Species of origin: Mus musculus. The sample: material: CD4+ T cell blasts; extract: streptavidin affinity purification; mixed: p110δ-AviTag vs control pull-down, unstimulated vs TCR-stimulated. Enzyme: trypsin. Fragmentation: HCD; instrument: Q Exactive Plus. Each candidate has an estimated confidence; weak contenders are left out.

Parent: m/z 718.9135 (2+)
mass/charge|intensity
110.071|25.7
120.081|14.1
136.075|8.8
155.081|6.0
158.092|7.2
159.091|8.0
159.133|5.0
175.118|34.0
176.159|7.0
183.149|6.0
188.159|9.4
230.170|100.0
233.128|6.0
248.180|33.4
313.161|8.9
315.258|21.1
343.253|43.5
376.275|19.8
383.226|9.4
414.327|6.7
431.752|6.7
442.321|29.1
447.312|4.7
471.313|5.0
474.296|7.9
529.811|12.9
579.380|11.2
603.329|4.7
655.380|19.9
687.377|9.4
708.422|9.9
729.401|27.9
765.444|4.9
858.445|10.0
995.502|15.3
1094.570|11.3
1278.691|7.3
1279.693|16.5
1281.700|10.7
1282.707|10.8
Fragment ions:
175.12 → y1
729.40 → y6
858.45 → y7
995.50 → y8
1094.57 → y9
343.25 → b1
442.32 → b2
579.38 → b3
708.42 → b4
765.44 → b5
383.23 → b5++
431.75 → b6++
158.09 → y1-NH3
529.81 → b8-H2O++
315.26 → a1
414.33 → a2
155.08 → internal GP
110.07 → immonium H
159.09 → immonium W
230.17 → tag ion
Candidate sequences:
#1 [+229.1629]-LVHEGPLTWR (0.99)
Mods: a TMT 6/10/11-plex tag on the N-terminus
Molecular formula: C64[13C]4H106N17[15N]O16
Calculated monoisotopic mass: 1435.8139 Da
Matched intensity: 65%
Cleavages seen: 7 of 9
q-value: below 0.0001
Precursor neutral mass: 1435.812 Da